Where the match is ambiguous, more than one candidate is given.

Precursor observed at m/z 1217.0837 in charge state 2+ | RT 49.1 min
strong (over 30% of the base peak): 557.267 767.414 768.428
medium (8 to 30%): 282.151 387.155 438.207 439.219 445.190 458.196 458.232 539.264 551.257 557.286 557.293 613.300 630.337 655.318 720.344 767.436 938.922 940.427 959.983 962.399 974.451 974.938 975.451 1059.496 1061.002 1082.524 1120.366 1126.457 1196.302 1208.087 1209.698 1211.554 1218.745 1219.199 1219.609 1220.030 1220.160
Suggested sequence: VDTGIAPLPGADDEGYTMGLDGLR (confidence 90%)
Mods: none
Elemental formula: C104H165N27O38S
Theoretical neutral mass: 2432.1530 Da
Mass error: -0.0 ppm
Bonds covered: 7 of 23
Protein: Fructose-bisphosphate aldolase (alp, Q42728)
Residues: 246-269
Precursor neutral mass: 2432.153 Da
Residues the ladder does not order: V1-T3, G4-I5, P7-L8, P9-D13, G15-M18, G19-R24
Ion assignments: 539.264 (b6-H2O), 557.293 (b6), 613.300 (y6-NH3), 630.337 (y6), 767.436 (b8), 938.922 (y18++), 974.451 (y19++), 974.938 (y19++ M+1), 975.451 (y19++ M+2), 1059.496 (y21++), 1082.524 (y10), 1208.087 (parent-H2O++), 1211.554 (y11)

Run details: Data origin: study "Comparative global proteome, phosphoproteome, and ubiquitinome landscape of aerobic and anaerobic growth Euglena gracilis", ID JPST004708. The analysed material came from Euglena gracilis. Sample conditions: strain: NIES-48; material: cells; treatment: aerobic; medium: nitrogen-free modified Cramer-Myers medium pH 3.5; extract: K-epsilon-GG ubiquitin remnant peptide enrichment; method: timsTOF HT, 60 min gradient, DDA. Digested with trypsin.